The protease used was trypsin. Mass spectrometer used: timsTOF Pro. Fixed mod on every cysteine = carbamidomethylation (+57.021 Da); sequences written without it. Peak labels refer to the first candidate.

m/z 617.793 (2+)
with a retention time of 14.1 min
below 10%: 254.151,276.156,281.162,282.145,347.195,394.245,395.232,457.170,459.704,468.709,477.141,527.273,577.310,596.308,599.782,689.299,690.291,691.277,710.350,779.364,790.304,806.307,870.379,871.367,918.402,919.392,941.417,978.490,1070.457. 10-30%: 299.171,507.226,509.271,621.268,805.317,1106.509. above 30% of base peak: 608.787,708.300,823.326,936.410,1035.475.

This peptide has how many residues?
11 amino acid residues.

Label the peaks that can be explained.
  276.16 y2 +EK
  347.20 y3 +A
  507.23 y4 +C
  621.27 y5 +N
  708.30 y6 +S
  823.33 y7 +D
  936.41 y8 +L
  468.71 y8²⁺
  1035.48 y9 +V
  1106.51 y10 +A
  299.17 b3 +QAV
  690.29 y6-H2O
  691.28 y6-NH3
  805.32 y7-H2O
  806.31 y7-NH3
  918.40 y8-H2O
  919.39 y8-NH3
  459.70 y8-H2O²⁺
  281.16 b3-H2O
  282.15 b3-NH3
  394.25 b4-H2O
  395.23 b4-NH3
  509.27 b5-H2O
  596.31 b6-H2O
  710.35 b7-H2O
  870.38 b8-H2O
  871.37 b8-NH3
  941.42 b9-H2O
  1070.46 b10-H2O
  608.79 precursor-H2O²⁺
  477.14 internal DSNC

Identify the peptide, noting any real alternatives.
QAVLDSNCAEK
Confidence in the match: confident

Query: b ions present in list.
b3.

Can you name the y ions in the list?
y2, y3, y4, y5, y6, y7, y8, y9 and y10.

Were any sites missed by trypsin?
No.

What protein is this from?
protein disulfide-isomerase (EDS130_LOCUS23746, A0A814U609, Adineta ricciae), residues 280 to 290 (shared; other genes: 2).